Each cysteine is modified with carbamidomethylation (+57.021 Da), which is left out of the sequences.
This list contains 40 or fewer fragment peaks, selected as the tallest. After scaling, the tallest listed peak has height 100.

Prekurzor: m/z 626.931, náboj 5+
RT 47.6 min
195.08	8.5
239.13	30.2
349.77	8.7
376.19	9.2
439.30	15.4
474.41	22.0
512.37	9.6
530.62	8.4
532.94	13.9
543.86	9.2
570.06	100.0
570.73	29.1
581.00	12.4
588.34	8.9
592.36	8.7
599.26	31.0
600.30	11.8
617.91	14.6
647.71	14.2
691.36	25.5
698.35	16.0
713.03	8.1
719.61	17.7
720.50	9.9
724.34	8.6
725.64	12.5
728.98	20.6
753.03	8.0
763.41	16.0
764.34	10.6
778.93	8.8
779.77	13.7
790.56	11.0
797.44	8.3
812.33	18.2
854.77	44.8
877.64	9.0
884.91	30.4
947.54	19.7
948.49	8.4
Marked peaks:
239.13 → b2+
349.77 → y6++
474.41 → b9++
512.37 → y4+
532.94 → y10++
581.00 → y16+++
599.26 → y5+
600.30 → y5+ iso1
691.36 → y19+++
698.35 → y6+
728.98 → y20+++
763.41 → b7+
797.44 → y7+
884.91 → y25+++
947.54 → b9+
948.49 → b9+ iso1
Candidates:
  THQLPDALAIMAEHRPPSTPVAVVSHAER [high]
Modified residues: none | Chemical formula: C136H220N42O41S | Calculated mass: 3129.6142 Da | Backbone bonds with an ion: 11 of 28 | Precursor neutral mass: 3129.619 Da | Residues whose order the peaks leave open: T1-H2, Q3-L4, P5-A7, L8-A9, M11-E13, H14-T19, P20-A22, H26-R29

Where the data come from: The sample analysed here came from Cutibacterium granulosum DSM 20700. The protease here was trypsin. Peptides were fragmented with CID and the spectra were recorded on Orbitrap Fusion Lumos. MS2 resolution: low (0.5 m/z tolerance).